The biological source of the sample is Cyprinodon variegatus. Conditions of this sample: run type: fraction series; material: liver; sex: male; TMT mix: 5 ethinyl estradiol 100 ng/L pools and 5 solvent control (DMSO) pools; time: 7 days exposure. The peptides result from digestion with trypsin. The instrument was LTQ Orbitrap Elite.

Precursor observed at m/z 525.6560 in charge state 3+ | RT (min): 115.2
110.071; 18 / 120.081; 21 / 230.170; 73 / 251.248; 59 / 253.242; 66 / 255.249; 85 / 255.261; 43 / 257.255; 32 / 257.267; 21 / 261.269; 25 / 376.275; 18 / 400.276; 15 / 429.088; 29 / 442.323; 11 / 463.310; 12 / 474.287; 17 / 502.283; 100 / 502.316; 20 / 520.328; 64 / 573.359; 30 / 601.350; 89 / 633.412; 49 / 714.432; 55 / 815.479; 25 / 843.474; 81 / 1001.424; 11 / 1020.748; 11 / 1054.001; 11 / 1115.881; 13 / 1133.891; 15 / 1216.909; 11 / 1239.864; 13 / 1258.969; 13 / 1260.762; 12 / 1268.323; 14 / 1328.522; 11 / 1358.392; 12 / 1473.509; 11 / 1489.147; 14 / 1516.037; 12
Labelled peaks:
376.275	y1
463.310	y2
520.328	y3
633.412	y4
502.283	b3
601.350	b4
714.432	b5
843.474	b6
502.316	y3-H2O
474.287	a3
573.359	a4
815.479	a6
230.170	whole tag
Candidate: [+229.1629]-SGQVLEVIGSK[+229.1629]
Conf.: 99%
Chemical formula: C64[13C]8H125N15[15N]2O21; Intensity explained: 51%; Bonds covered: 8 of 10; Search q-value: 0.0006; Protein: Vacuolar proton pump subunit B (A0A3Q2CKI8); Residues whose order the peaks leave open: S1-Q3